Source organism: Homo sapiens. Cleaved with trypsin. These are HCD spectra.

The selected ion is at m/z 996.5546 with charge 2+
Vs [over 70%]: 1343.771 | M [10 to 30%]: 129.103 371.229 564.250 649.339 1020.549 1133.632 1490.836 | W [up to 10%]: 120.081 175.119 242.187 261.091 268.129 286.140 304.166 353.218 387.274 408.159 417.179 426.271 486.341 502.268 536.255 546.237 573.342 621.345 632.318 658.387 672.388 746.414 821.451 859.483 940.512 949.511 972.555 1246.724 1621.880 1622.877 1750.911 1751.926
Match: LKEMFPIIAQYGDVLVR 0.99
PTMs: none
Theoretical neutral mass: 1991.0914 Da
Mass error: +1.6 ppm
Intensity explained: 83%
Stretches of unproven order: L1-K2, G12-D13, L15-V16
Assigned peaks:
120.081 immonium F
175.119 y1
242.187 b2
261.091 internal EM
353.218 b3-H2O
371.229 b3
387.274 y3
408.159 internal EMF
426.271 internal IIAQ
486.341 y4
502.268 b4
536.255 internal KEMF
621.345 a5
632.318 b5-NH3
649.339 b5
658.387 y6
672.388 y12^2
821.451 y7
859.483 b7
949.511 y8
972.555 b8
1020.549 y9
1133.632 y10
1246.724 y11
1343.771 y12
1490.836 y13
1621.880 y14
1622.877 y14 isotope
1750.911 y15
1751.926 y15 isotope